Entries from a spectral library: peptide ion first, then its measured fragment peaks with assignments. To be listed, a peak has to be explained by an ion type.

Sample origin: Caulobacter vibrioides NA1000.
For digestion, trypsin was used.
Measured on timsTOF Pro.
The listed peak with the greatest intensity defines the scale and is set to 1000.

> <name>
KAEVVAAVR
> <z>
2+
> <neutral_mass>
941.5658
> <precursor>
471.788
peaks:
329.179, 74 b_3 | 341.215, 39 int(VVAA) |
345.223, 48 y_3 | 416.260, 69 y_4 |
428.248, 71 b_4 | 463.270, 43 precursor-NH3++ |
515.329, 464 y_5 | 614.398, 375 y_6 |
743.442, 1000 y_7 | 814.474, 997 y_8
Posterior probability: 99%